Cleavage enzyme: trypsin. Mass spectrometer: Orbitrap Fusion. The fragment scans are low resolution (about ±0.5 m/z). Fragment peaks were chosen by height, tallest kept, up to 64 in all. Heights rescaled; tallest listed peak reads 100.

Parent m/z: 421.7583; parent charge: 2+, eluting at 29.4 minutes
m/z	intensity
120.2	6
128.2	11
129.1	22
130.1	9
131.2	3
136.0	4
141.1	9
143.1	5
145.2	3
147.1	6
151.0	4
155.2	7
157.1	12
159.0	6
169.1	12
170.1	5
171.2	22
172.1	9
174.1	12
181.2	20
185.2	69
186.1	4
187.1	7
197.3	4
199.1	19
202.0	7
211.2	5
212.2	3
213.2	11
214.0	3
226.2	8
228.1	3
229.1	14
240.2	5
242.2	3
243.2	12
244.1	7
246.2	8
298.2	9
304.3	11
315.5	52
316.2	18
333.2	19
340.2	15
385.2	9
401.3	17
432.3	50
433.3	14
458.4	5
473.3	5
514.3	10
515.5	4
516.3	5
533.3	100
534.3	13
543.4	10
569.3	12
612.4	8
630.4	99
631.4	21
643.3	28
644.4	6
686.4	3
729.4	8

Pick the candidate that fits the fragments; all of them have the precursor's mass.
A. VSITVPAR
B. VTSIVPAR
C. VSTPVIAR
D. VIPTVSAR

D
Counting the matched b and y ions gives 4 for A, 2 for B, 4 for C and 7 for D.

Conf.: confident, 99%
Fragment ions: y2 = 246.2; y3 = 333.2; y4 = 432.3; y5 = 533.3; y6 = 630.4; y6^2 = 315.5; b2 = 213.2; y1-H2O = 157.1; y2-H2O = 228.1; y2-NH3 = 229.1; y5-NH3 = 516.3; a2 = 185.2; a6 = 569.3; y4+i = 433.3; y5+i = 534.3; y6+i = 631.4